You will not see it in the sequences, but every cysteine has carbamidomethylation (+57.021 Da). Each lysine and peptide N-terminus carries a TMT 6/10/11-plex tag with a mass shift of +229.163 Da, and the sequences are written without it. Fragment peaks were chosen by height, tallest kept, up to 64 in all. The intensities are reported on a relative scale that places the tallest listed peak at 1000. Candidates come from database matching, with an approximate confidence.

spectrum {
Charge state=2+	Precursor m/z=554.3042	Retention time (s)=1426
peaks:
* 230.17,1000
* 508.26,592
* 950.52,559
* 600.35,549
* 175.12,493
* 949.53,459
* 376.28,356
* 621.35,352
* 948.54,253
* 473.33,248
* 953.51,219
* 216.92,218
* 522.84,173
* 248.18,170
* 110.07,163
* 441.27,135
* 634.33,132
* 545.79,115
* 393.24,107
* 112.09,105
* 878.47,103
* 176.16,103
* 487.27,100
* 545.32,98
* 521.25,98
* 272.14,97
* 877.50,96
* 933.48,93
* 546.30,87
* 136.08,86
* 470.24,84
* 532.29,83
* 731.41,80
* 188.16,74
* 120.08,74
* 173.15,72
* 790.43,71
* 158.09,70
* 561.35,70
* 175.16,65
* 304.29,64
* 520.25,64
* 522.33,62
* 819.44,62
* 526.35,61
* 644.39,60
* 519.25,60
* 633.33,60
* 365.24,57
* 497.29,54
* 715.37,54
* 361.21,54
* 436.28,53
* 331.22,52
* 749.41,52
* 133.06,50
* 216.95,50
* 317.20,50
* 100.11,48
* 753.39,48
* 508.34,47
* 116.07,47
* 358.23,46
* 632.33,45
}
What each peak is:
  175.12 y1
  487.27 y4
  600.35 y5
  715.37 y6
  393.24 b1
  508.26 b2
  621.35 b3
  819.44 b5
  933.48 b6
  158.09 y1-NH3
  272.14 y2-NH3
  470.24 y4-NH3
  365.24 a1
  545.79 parent-NH3^2
  112.09 Imm-R-NH3
  136.08 Imm-Y
  230.17 whole tag
Best hit: YDLPTNR
Conf.: good
Modifications: only the fixed ones; Chemical formula: C46[13C]4H79N12[15N]O15; Explained intensity: 43%; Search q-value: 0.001; Neutral mass: 1106.594 Da; Order taken from the database: P4-T5

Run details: Material from Rattus norvegicus was analysed. Sample details: material: adenohypophysis; multiplexed conditions: negative control and GnRH (gonadorelin) treated. Digest: trypsin. Data were collected with HCD fragmentation on Q Exactive HF.